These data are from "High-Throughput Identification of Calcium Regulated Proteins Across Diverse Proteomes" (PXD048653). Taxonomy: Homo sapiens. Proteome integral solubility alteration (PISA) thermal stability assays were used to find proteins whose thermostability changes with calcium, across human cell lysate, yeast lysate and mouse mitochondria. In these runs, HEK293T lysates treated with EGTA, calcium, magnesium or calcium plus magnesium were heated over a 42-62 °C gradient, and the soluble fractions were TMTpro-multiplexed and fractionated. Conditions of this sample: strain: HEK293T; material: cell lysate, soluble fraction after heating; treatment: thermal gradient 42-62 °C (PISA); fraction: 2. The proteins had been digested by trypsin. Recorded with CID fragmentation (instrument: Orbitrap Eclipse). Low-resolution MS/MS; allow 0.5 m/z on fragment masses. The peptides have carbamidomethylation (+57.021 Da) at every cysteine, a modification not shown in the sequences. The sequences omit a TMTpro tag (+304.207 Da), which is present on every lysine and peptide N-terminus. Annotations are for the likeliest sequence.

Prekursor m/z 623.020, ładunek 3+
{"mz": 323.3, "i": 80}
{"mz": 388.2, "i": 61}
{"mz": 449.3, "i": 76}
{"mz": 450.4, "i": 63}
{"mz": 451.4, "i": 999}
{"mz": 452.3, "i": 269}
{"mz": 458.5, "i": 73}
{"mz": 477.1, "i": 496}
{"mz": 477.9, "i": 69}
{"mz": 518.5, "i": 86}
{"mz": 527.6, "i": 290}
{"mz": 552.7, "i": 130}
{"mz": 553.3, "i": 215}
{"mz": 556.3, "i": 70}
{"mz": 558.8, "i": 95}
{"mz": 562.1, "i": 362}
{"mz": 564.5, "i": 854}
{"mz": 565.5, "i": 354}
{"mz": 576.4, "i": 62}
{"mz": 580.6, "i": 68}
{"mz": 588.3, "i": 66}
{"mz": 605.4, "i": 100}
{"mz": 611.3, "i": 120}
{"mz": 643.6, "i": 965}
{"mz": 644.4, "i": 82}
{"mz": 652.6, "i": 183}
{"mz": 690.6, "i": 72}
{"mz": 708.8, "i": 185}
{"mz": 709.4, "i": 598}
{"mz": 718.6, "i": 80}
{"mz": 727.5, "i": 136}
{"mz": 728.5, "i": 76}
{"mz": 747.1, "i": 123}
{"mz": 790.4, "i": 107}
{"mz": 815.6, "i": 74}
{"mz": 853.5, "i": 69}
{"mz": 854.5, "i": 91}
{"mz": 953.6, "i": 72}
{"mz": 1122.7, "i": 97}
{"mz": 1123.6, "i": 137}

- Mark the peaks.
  {"y1": 451.4, "y2": 564.5, "y3": 727.5, "y5++": 458.5, "b5": 853.5, "b6++": 477.1, "b7++": 527.6, "b9++": 652.6, "b10++": 708.8, "b7-H2O++": 518.5, "b8-H2O": 1122.7, "b8-NH3": 1123.6, "b8-H2O++": 562.1, "b9-H2O++": 643.6, "y1 isotope": 452.3, "y2 isotope": 565.5, "y3 isotope": 728.5}

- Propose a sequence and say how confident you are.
  ATFDNVTSYLK [99%]

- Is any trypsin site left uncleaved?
  No, none.

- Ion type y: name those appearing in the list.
  y1, y2, y3 and y5.

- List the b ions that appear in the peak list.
  b5, b6, b7, b9 and b10.